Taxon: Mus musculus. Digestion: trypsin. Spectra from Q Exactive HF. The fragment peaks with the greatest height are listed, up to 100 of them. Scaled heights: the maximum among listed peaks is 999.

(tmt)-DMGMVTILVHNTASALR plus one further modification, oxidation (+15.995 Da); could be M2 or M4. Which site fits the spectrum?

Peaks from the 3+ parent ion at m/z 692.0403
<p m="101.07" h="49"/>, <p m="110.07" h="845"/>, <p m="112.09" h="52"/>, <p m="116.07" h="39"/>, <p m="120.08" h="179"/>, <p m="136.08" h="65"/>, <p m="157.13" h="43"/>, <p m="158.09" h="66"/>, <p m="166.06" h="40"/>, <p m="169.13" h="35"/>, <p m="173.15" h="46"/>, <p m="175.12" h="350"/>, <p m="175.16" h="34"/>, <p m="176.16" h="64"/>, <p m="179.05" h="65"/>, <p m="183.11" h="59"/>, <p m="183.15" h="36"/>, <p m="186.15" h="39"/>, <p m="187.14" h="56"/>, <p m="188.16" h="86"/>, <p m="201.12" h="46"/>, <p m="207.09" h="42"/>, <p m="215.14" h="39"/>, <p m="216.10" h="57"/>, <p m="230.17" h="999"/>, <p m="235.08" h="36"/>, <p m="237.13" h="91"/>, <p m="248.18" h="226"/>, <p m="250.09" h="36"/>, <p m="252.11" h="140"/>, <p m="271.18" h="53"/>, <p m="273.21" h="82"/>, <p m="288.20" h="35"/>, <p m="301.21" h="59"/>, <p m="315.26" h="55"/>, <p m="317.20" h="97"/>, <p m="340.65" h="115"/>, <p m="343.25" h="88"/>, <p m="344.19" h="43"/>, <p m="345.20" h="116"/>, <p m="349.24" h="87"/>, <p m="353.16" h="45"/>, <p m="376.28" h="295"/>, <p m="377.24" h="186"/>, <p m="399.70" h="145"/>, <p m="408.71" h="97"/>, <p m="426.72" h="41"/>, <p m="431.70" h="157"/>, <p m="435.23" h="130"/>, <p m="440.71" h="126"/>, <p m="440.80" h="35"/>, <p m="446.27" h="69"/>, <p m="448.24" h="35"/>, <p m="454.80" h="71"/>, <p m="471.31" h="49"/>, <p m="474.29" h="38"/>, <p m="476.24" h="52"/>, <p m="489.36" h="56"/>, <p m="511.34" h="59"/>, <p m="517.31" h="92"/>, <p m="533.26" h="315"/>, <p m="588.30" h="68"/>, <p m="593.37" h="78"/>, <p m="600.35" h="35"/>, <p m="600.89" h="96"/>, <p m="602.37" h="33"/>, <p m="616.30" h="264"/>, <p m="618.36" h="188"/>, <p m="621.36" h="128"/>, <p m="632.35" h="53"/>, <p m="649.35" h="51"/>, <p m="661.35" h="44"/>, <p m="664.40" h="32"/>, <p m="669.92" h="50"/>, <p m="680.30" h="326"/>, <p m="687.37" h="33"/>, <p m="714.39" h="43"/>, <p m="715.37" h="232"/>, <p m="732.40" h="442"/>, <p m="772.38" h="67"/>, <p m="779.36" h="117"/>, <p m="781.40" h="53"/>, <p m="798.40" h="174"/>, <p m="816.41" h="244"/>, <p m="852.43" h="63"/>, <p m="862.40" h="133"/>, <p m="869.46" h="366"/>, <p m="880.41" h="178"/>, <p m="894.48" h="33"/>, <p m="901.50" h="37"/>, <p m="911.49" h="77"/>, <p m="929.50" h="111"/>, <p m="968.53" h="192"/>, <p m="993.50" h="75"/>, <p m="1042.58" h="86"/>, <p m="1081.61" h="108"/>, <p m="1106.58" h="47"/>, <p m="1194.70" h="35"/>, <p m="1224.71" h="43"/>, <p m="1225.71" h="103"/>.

It is M4, and not M2, that fits b2 at 476.24 and b3 at 533.26. The site is M4, that is, (tmt)-DMGM(ox)VTILVHNTASALR.

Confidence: 99%
Matched peaks: 110.07 -> immonium H, 112.09 -> immonium R-NH3, 158.09 -> y1-NH3, 175.12 -> y1, 183.11 -> int. VT-H2O, 187.14 -> int. TI-CO, 201.12 -> int. VT, 215.14 -> int. TI, 216.10 -> int. NT, 230.17 -> whole tag, 237.13 -> int. VH, 252.11 -> int. HN, 271.18 -> y2-NH3, 288.20 -> y2, 317.20 -> a1, 345.20 -> b1, 353.16 -> int. HNT, 426.72 -> y8-NH3++, 435.23 -> y8++, 446.27 -> y4, 448.24 -> a2, 476.24 -> b2, 517.31 -> y5, 533.26 -> b3, 600.35 -> y6-H2O, 616.30 -> b4-CH4SO, 618.36 -> y6, 680.30 -> b4, 714.39 -> y7-H2O, 715.37 -> y7-NH3, 732.40 -> y7, 779.36 -> b5, 816.41 -> b6-CH4SO, 852.43 -> y8-NH3, 862.40 -> b6-H2O, 869.46 -> y8, 880.41 -> b6, 929.50 -> b7-CH4SO, 968.53 -> y9, 993.50 -> b7, 1042.58 -> b8-CH4SO, 1081.61 -> y10, 1106.58 -> b8, 1194.70 -> y11